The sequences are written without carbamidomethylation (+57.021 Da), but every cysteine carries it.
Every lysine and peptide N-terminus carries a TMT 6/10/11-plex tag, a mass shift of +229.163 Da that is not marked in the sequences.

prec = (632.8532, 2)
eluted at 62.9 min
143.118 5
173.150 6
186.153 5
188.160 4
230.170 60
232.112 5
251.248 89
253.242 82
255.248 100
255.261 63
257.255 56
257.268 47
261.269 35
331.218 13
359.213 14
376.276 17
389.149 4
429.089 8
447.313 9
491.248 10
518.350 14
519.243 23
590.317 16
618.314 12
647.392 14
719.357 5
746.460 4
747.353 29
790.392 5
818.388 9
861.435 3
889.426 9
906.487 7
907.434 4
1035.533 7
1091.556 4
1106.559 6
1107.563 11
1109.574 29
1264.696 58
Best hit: ECVEAAK (confidence 99%)
Modified residues: only the fixed ones; Monoisotopic mass: 1263.6899 Da; Error: +1.6 ppm
Explained peaks: 230.170 [tag ion] | 1264.696 [p] | 747.353 [b(4)] | 519.243 [b(2)] | 376.276 [y(1)] | 590.317 [a(3)] | 359.213 [b(1)] | 647.392 [y(4)] | 518.350 [y(3)] | 331.218 [a(1)] | 618.314 [b(3)] | 491.248 [a(2)] | 818.388 [b(5)] | 447.313 [y(2)] | 889.426 [b(6)] | 906.487 [y(6)] | 719.357 [a(4)] | 790.392 [a(5)] | 389.149 [int. CVE] | 746.460 [y(5)] | 861.435 [a(6)]

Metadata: The biological source of the sample is Cyprinodon variegatus. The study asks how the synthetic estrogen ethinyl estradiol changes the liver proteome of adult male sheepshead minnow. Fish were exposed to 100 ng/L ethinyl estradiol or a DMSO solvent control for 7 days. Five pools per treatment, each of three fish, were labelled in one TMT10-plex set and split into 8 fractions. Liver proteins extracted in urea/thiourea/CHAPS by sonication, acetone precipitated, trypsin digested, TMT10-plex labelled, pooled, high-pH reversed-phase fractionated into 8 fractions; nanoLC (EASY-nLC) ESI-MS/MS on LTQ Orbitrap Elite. Sample conditions: run type: fraction series; material: liver; sex: male; TMT mix: 5 ethinyl estradiol 100 ng/L pools and 5 solvent control (DMSO) pools; time: 7 days exposure. enzyme=trypsin. Analysis was carried out on LTQ Orbitrap Elite.